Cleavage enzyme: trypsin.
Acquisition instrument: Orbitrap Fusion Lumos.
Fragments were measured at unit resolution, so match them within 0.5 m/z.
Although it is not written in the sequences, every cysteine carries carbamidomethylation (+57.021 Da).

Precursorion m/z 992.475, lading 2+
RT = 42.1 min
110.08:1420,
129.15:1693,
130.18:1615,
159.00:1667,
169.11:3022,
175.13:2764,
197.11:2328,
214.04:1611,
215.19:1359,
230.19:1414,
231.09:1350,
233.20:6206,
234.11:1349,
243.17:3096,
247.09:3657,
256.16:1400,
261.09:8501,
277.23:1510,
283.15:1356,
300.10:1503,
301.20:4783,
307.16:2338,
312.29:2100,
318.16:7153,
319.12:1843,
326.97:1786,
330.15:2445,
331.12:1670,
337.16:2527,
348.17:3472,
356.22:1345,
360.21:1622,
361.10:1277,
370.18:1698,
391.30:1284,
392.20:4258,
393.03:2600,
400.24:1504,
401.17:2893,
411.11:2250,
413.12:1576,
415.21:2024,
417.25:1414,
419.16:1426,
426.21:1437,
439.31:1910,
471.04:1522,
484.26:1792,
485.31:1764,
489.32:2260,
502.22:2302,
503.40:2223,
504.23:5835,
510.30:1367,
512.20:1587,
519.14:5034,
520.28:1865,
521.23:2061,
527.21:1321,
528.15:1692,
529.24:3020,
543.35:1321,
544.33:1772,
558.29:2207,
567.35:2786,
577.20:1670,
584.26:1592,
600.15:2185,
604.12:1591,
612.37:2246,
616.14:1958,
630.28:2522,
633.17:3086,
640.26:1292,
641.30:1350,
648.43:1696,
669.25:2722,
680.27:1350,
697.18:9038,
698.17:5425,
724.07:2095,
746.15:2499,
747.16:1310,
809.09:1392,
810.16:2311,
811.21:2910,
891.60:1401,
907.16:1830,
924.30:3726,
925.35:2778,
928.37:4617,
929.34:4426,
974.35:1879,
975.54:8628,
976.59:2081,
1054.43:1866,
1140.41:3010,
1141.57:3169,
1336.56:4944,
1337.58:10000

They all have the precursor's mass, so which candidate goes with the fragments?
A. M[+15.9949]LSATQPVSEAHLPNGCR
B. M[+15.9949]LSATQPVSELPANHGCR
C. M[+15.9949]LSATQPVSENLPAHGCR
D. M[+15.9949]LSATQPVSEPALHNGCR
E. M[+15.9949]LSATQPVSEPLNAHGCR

Result: C, M[+15.9949]LSATQPVSENLPAHGCR.

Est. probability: 0.99
Fragment matches:
697.18  y_6
261.09  b_2
233.20  a_2
1336.56  y_12
392.20  y_3
924.30  y_8
348.17  b_3
243.17  b_2-18
529.24  y_4
1140.41  y_10
401.17  b_4-18
925.35  y_8 iso1
175.13  y_1
630.28  b_6-18
330.15  b_3-18
502.22  b_5-18
600.15  y_5
648.43  b_6
512.20  y_4-17
419.16  b_4
110.08  immonium H
680.27  y_6-17
527.21  y_9^2+